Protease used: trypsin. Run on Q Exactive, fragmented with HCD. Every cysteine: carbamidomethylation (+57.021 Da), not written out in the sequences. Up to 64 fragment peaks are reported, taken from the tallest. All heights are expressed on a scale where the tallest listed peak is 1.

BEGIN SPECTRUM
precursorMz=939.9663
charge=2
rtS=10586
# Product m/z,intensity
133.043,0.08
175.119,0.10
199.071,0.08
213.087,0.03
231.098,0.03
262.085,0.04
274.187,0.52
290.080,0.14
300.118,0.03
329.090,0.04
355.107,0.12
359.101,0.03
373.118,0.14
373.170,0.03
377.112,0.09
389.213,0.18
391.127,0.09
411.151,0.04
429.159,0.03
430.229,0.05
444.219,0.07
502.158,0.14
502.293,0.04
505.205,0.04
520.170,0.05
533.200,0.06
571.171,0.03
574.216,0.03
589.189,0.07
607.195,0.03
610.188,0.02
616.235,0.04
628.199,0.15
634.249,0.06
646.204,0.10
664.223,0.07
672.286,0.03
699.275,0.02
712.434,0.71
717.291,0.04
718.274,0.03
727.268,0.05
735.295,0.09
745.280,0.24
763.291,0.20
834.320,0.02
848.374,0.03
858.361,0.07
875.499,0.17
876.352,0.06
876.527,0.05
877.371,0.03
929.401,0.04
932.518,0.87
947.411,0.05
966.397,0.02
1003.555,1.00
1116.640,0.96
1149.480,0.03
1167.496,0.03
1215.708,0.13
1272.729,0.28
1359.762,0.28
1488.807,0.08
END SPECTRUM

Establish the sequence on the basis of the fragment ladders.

Taking the precursor at m/z 939.9663 with its charge of 2+, we get a neutral mass of 1877.918 Da.

Stepping through the y ions from the C-terminus, beginning from water plus a proton (19.018):
y1 175.119: +156.101 = R
y2 274.187: +99.068 = V
y3 389.213: +115.026 = D
y4 502.293: +113.080 = L/I
y6 712.434: +210.141 = possibly L/I + P (order not shown)
y7 875.499: +163.065 = Y
y8 932.518: +57.019 = G
y9 1003.555: +71.037 = A
y10 1116.640: +113.085 = L/I
y11 1215.708: +99.068 = V
y12 1272.729: +57.021 = G
y13 1359.762: +87.033 = S
y14 1488.807: +129.045 = E
End of the y ladder to MH+: 390.12 = unidentified residues

b series, reading in from the N-terminus, initial value a proton (1.007):
b2 231.098: +230.091 = possibly E + T, or M + V (order not shown)
b3 391.127: +160.029 = C(+57.02)
b4 520.170: +129.043 = E
b6 664.223: +144.053 = possibly G + S (order not shown)
b7 763.291: +99.068 = V
b9 947.411: +184.120 = possibly A + L/I (order not shown)
b11 1167.496: +220.085 = possibly G + Y (order not shown)

What the steps support is [230.091]CESGVLAGY[210.141]LDVR; they leave the rest open. Mass does not tell L from I, so L stands for either.

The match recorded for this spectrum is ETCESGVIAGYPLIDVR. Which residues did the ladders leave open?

Gap 230.091 -> ET (230.090)
Gap 210.141 -> PL (210.137)
The peptide's calculated mass is 1877.919 Da.

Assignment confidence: almost certain, 99%
Annotated peaks: {"y9": 1003.555, "y10": 1116.640, "y8": 932.518, "y6": 712.434, "y2": 274.187, "y12": 1272.729, "y13": 1359.762, "b7-H2O": 745.280, "b7": 763.291, "y3": 389.213, "y7": 875.499, "b3-H2O": 373.118, "int CE": 290.080, "b4-H2O": 502.158, "y11": 1215.708, "y1": 175.119, "b3": 391.127, "a7": 735.295, "int CES": 377.112, "imm(C(cam))": 133.043, "y14": 1488.807, "b5-H2O": 589.189, "b6": 664.223, "b8-H2O": 858.361, "b4": 520.170, "b9": 947.411, "int TC": 262.085, "b9-H2O": 929.401, "y4": 502.293, "b11": 1167.496, "b2": 231.098, "int CES-H2O": 359.101, "b2-H2O": 213.087, "b11-H2O": 1149.480, "int ESGV": 373.170}